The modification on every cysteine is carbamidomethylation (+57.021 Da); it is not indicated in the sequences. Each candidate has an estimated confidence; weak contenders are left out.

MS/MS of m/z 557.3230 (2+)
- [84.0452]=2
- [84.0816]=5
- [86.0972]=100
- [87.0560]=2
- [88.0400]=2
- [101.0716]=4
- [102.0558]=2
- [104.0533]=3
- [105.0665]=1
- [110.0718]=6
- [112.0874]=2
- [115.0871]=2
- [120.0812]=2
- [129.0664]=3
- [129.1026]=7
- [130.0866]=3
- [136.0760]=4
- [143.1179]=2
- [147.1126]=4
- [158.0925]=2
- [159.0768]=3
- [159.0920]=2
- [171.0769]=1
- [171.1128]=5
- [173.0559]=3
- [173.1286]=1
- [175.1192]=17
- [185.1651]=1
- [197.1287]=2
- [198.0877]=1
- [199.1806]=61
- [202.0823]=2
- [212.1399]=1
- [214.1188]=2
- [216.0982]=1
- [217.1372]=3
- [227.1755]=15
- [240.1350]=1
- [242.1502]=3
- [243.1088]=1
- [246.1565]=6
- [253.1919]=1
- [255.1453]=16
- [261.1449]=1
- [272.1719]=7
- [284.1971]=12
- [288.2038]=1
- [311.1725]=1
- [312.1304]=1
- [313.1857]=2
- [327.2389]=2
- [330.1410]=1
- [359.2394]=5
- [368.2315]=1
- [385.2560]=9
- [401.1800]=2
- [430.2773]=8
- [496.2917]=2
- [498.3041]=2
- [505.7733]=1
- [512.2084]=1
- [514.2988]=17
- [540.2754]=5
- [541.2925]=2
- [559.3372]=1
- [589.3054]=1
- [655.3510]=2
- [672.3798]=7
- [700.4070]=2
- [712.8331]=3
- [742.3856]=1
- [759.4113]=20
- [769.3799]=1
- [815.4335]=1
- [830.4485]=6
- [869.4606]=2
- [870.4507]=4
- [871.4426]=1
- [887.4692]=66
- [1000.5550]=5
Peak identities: y1 +R 175.1192, y2 +A 246.1565, y3 +L 359.2394, y4 +A 430.2773, y6 +NQ 672.3798, y7 +S 759.4113, y8 +A 830.4485, y9 +G 887.4692, y10 +L 1000.5550, b2 +LL 227.1755, b3 +G 284.1971, y1-NH3 158.0925, y6-NH3 655.3510, y7-NH3 742.3856, y9-H2O 869.4606, y9-NH3 870.4507, a2 199.1806, int(GA) 129.0664, int(LG-CO) 143.1179, int(AS) 159.0768, int(LG) 171.1128, int(GAS-H2O) 198.0877, int(SN) 202.0823, int(GAS) 216.0982, int(LGA) 242.1502, int(NQ) 243.1088, int(SNQ-H2O) 312.1304, int(QAL) 313.1857, int(SNQ) 330.1410, int(ASNQ) 401.1800, imm Q-NH3 84.0452, imm L/I 86.0972, imm N 87.0560, imm Q 101.0716, imm R-NH3 112.0874
Possible identities:
* LLGASNQALAR - high, 99%
Chemical formula: C47H84N16O15
Calculated monoisotopic mass: 1112.6302 Da
Precursor error: +1.1 ppm
Intensity explained: 73%
Bonds covered: 9 of 10
Neutral mass: 1112.631 Da

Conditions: The material is from Homo sapiens. Conditions of this sample: material: lung tissue; clinical group: lung squamous cell carcinoma tumor; method: label-free LC-MS/MS, Q Exactive, basic reversed-phase fractionation; fraction: bRPLC fraction 09. The fragments were produced by HCD.